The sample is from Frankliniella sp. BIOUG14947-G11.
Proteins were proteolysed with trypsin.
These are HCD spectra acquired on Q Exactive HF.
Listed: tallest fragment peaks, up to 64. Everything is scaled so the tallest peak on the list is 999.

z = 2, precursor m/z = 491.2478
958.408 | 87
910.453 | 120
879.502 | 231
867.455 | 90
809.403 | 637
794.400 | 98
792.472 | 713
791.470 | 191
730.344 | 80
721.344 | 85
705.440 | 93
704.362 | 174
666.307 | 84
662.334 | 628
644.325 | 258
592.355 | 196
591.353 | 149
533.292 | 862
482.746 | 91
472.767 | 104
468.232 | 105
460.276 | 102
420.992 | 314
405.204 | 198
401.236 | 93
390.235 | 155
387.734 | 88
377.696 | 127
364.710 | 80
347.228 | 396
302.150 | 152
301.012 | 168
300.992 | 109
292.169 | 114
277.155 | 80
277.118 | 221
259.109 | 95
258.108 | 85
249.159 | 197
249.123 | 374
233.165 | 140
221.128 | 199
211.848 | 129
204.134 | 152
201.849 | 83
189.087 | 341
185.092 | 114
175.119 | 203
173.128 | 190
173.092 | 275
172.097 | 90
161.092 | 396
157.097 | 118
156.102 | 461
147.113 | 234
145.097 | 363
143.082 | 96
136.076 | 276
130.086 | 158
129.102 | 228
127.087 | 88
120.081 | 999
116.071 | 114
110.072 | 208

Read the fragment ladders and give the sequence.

Neutral mass 980.481 Da (precursor m/z 491.2478, 2+).

Here is the y series, read from the C-terminus and starting from water plus a proton (19.018):
y1 147.113: +128.095 = K
y? 347.228: +200.115 = possibly L/I + S, or T + V (order not shown)
y? 533.292: +186.064 = possibly W, or A + D, or E + G (order not shown)
y? 662.334: +129.042 = E
y? 809.403: +147.069 = F
y? 910.453: +101.050 = T
Last y -> MH+ (whole peptide): 71.04 = A

Sequence with mass gaps: ATFE{186.064}{200.115}K.

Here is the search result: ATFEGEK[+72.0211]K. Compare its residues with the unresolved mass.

186.064 Da is GE, whose residues add up to 186.064.
200.115 Da is K[+72.0211], whose residues add up to 200.116.
Calculated mass 980.481 Da; observed 980.481 Da.

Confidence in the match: strong, 90%
Fragment ions: y1 = 147.11 | y2 = 347.23 | y4 = 533.29 | y5 = 662.33 | y6 = 809.40 | y6^2+ = 405.20 | y7 = 910.45 | b2 = 173.09 | y1-H2O = 129.10 | y1-NH3 = 130.09 | y5-H2O = 644.33 | b3-H2O = 302.15 | a2 = 145.10 | imm F = 120.08